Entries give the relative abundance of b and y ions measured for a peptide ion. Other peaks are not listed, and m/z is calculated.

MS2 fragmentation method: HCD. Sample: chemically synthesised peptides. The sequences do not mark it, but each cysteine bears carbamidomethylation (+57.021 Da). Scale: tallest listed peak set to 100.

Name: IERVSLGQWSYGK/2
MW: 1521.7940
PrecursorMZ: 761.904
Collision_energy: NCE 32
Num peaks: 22
147.113 30 y1
204.134 100 y2
243.134 6 b2
367.198 64 y3
399.235 17 b3
454.230 47 y4
498.303 4 b4
535.293 4 b9²⁺
578.809 6 b10²⁺
585.336 7 b5
640.309 23 y5
640.841 23 y11²⁺
698.420 24 b6
705.362 4 y12²⁺
755.441 15 b7
825.389 16 y7
883.500 77 b8
1025.505 14 y9
1069.579 39 b9
1156.611 57 b10
1319.674 41 b11
1376.696 20 b12

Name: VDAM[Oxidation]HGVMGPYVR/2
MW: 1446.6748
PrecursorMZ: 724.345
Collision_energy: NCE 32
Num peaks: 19
175.119 39 y1
215.103 14 b2
286.140 34 b3
508.261 56 y9²⁺
534.303 9 y4
570.234 8 b5
581.778 17 y10²⁺
591.325 38 y5
617.297 21 y11²⁺
627.255 7 b6
674.810 17 y12²⁺
722.365 38 y6
726.324 8 b7
821.434 14 y7
857.364 6 b8
878.455 100 y8
1015.514 48 y9
1162.550 5 y10
1174.502 4 b11

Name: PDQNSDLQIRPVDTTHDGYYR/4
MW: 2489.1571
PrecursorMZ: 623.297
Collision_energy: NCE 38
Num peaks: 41
175.119 23 y1
213.087 32 b2
338.182 5 y2
341.146 13 b3
405.680 44 y6²⁺
455.188 5 b4
456.204 6 y7²⁺
501.246 3 y3
506.728 7 y8²⁺
531.599 2 y13³⁺
542.221 3 b5
558.267 100 y4
564.241 3 y9²⁺
574.285 4 y14³⁺
584.291 2 b10²⁺
611.980 8 y15³⁺
650.322 3 y16³⁺
657.247 5 b6
662.302 6 y11²⁺
673.294 64 y5
679.333 4 y17³⁺
718.335 1 b19³⁺
739.865 4 b13²⁺
740.352 12 y12²⁺
796.894 15 y13²⁺
810.353 26 y6
860.924 15 y14²⁺
909.442 3 b16²⁺
911.401 7 y7
917.466 23 y15²⁺
966.956 2 b17²⁺
974.979 10 y16²⁺
1012.448 16 y8
1018.495 16 y17²⁺
1075.517 15 y18²⁺
1076.998 3 b19²⁺
1127.475 5 y9
1323.596 10 y11
1478.723 2 b13
1479.698 1 y12
1592.782 2 y13

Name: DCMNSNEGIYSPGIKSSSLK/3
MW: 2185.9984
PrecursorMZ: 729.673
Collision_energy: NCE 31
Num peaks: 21
147.113 19 y1
260.197 6 y2
276.065 100 b2
407.105 6 b3
458.777 35 y9²⁺
502.293 16 y10²⁺
521.148 4 b4
521.293 21 y5
583.824 18 y11²⁺
649.388 13 y6
668.877 34 y13²⁺
733.398 14 y14²⁺
790.420 23 y15²⁺
819.493 7 y8
833.936 26 y16²⁺
890.957 37 y17²⁺
916.546 85 y9
956.478 39 y18²⁺
1003.578 42 y10
1166.642 45 y11
1336.747 15 y13

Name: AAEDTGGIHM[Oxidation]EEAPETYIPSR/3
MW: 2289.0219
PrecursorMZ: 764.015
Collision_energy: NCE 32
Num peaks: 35
143.081 56 b2
175.119 9 y1
180.106 1 y3²⁺
262.151 2 y2
272.124 9 b3
359.204 80 y3
387.151 7 b4
472.288 30 y4
481.751 44 y8²⁺
488.199 4 b5
517.269 3 y9²⁺
602.242 1 b7
629.256 4 b12²⁺
635.351 37 y5
713.301 4 b14²⁺
715.326 1 b8
736.399 71 y6
788.359 18 y13²⁺
852.385 6 b9
865.441 33 y7
873.412 2 y15²⁺
901.923 10 y16²⁺
952.446 11 y17²⁺
962.494 100 y8
999.420 1 b10
1009.960 13 y18²⁺
1033.531 28 y9
1074.481 12 y19²⁺
1110.000 2 y20²⁺
1128.463 2 b11
1162.574 11 y10
1257.505 12 b12
1291.616 12 y11
1328.542 16 b13
1438.652 4 y12

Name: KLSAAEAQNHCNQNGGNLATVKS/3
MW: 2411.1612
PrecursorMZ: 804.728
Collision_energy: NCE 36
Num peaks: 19
234.145 100 y2
242.186 22 b2
329.218 11 b3
333.213 16 y3
400.255 10 b4
434.261 21 y4
505.298 14 y5
600.335 9 b6
618.382 5 y6
662.807 7 b12²⁺
671.372 5 b7
726.836 8 b13²⁺
783.858 12 b14²⁺
840.879 14 b16²⁺
897.900 45 b17²⁺
913.474 7 b9
954.443 13 b18²⁺
1085.998 12 y21²⁺
1362.643 8 y13